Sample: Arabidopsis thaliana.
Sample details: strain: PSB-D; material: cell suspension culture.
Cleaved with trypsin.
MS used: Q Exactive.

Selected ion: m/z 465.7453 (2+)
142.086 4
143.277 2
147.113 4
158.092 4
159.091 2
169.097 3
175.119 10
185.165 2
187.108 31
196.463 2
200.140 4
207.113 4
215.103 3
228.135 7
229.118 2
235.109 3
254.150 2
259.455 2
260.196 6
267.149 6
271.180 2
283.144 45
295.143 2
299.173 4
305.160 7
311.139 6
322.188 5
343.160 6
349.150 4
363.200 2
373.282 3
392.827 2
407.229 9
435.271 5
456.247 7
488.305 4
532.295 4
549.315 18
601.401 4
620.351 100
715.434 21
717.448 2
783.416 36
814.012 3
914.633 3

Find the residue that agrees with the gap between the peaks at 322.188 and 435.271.
The interval measures 113.083 and matches leucine or isoleucine (L/I), residue mass 113.084.

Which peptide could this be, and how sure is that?
FYANIFR (99%)

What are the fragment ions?
ion	m/z
y1-NH3	158.092
y1	175.119
int. NI-CO	200.140
int. YA-CO	207.113
int. NI	228.135
int. YA	235.109
a2	283.144
int. ANI	299.173
y2-NH3	305.160
b2	311.139
y2	322.188
int. YAN	349.150
y3	435.271
y4	549.315
y5	620.351
y6	783.416

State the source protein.
Vacuolar protein sorting-associated protein 53 A (VPS53, Q0WQF4), residues 635 to 641 (not unique: other genes encoding it, 3).

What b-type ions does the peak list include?
b2.

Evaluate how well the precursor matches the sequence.
The mass error is +0.1 ppm, as the calculated m/z is 465.7452.

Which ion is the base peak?
The peak at m/z 620.351 is the ion y5, which here means the last 5 residues (ANIFR), charge 1+.